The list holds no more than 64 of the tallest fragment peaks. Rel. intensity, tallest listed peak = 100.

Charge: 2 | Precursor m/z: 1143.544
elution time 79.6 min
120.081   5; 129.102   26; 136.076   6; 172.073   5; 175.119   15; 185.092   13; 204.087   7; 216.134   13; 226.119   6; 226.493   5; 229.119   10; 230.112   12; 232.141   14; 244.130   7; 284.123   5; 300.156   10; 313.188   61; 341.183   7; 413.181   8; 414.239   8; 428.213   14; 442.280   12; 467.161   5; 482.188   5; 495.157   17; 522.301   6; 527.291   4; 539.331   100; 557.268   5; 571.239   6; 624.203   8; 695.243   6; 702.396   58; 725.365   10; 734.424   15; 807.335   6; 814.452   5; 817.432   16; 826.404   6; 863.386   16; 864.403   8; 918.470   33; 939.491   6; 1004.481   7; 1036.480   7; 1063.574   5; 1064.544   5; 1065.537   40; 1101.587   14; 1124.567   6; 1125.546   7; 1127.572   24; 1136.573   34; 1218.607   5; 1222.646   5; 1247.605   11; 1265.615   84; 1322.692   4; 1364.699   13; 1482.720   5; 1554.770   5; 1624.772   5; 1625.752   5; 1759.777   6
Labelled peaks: 175.119: y1 | 232.141: y2 | 442.280: y4 | 539.331: y5 | 702.396: y6 | 817.432: y7 | 918.470: y8 | 1065.537: y9 | 1136.573: y10 | 1265.615: y11 | 1364.699: y12 | 1759.777: y15 | 1036.480: y18 2+ | 522.301: y5-NH3 | 1247.605: y11-H2O | 1004.481: y18-CH4SO 2+ | 185.092: int PS | 216.134: int SK | 229.119: int VE | 300.156: int VEA | 313.188: int PSK | 414.239: int TPSK | 495.157: int PM(+15.99)C(+47.98)V | 624.203: int PM(+15.99)C(+47.98)VE | 695.243: int PM(+15.99)C(+47.98)VEA | 120.081: imm. F | 136.076: imm. Y
Ranking:
#1 LTPSKPM(+15.99)C(+47.98)VEAFTDYPPLGR, fairly high
Chemical formula: C100H156N24O33S2
Intensity explained: 68%
Bond coverage: 13 of 19
Neutral mass: 2285.073 Da
Stretches of unproven order: L1-T2, P3-K5, P6-C8, P17-L18

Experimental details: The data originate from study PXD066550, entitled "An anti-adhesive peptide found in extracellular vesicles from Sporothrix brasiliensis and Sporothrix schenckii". Organism of origin: Sporothrix sp. Digestion protease: trypsin. Tandem mass spectra were obtained on Orbitrap Exploris 480 by means of HCD fragmentation.